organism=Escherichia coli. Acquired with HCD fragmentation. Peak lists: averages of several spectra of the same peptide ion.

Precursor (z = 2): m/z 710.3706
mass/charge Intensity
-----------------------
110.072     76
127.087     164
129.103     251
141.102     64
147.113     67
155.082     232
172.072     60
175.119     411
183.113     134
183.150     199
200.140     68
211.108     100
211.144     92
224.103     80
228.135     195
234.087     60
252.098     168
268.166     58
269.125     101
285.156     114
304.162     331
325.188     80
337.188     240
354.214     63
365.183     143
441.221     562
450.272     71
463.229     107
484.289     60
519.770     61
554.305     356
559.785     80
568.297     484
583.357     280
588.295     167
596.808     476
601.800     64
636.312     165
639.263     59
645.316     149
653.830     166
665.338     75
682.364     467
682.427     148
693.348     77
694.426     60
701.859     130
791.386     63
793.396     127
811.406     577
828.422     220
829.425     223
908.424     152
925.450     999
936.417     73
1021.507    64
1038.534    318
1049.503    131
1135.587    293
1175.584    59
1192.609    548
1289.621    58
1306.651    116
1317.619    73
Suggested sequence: INGPLNEQLHER (99%)
Mods: none | Molecular formula: C60H98N20O20 | Matched intensity: 76% | Bonds covered: 11 of 11
Labelled peaks: 110.07 [imm. H], 127.09 [GP-CO internal], 155.08 [GP internal], 172.07 [NG internal], 175.12 [y1], 183.15 [PL-CO internal], 200.14 [a2], 211.11 [b2-NH3], 211.14 [PL internal], 228.14 [b2], 268.17 [GPL internal], 269.13 [NGP internal], 285.16 [b3], 304.16 [y2], 325.19 [PLN internal], 365.18 [b4-NH3], 441.22 [y3], 463.23 [y7^2], 519.77 [y8^2], 554.31 [y4], 559.79 [y9-NH3^2], 568.30 [y9^2], 588.30 [y10-NH3^2], 596.81 [y10^2], 645.32 [y11-NH3^2], 653.83 [y11^2], 665.34 [y5-NH3], 682.36 [y5], 701.86 [p-NH3^2], 793.40 [y6-H2O], 811.41 [y6], 908.42 [y7-NH3], 925.45 [y7], 1021.51 [y8-NH3], 1038.53 [y8], 1135.59 [y9], 1175.58 [y10-NH3], 1192.61 [y10], 1289.62 [y11-NH3], 1306.65 [y11]